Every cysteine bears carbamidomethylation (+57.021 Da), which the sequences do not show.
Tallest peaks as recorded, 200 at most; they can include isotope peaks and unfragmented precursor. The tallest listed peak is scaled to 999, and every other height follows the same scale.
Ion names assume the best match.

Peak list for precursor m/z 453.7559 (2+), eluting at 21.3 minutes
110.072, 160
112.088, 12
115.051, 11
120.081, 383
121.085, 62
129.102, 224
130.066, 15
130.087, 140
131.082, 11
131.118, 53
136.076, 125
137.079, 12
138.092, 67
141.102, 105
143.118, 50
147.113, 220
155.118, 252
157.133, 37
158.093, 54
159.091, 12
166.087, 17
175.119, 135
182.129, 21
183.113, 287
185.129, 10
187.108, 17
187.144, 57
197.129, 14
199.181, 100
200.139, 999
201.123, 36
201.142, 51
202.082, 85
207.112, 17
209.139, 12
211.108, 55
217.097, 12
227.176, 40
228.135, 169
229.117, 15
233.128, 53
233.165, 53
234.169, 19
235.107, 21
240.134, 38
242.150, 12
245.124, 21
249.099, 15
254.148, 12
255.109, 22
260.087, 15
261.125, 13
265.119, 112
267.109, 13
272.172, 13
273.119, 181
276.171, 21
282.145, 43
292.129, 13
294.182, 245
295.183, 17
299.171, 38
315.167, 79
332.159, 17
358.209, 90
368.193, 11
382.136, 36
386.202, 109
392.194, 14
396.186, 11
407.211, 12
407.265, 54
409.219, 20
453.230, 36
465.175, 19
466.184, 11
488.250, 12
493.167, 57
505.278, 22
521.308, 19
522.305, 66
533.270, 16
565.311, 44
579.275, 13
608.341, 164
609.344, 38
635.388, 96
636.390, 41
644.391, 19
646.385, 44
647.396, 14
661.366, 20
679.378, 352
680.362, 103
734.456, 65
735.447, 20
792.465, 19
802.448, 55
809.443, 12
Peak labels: y1+ +K (147.113) | y2+ +F (294.182) | y3+ +L (407.265) | y4+ +N (521.308) | y5+ +S (608.341) | y6+ +A (679.378) | y7+ +L (792.465) | b2+ +NL (228.135) | b3+ +A (299.171) | b4+ +S (386.202) | y1-H2O+ (129.102) | y1-NH3+ (130.087) | y2-H2O+ (276.171) | y6-H2O+ (661.366) | b2-NH3+ (211.108) | b3-NH3+ (282.145) | b4-H2O+ (368.193) | a2+ (200.139) | a4+ (358.209) | LA-CO internal (157.133) | LA internal (185.129) | SN internal (202.082) | ASN-H2O internal (255.109) | ASN internal (273.119) | SNL internal (315.167) | immonium F (120.081) | immonium F iso1 (121.085) | a2+ iso1 (201.142) | y2+ iso1 (295.183) | y5+ iso1 (609.344)
Matches: {"NLASNLFK": "almost certain"}
Modifications: none; Chemical formula: C41H67N11O12; Calculated mass: 905.4971 Da; Matched intensity: 57%; Backbone bonds with an ion: 7 of 7; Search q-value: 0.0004; Observed mass: 905.497 Da

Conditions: The protease used was trypsin. MS used: Q Exactive.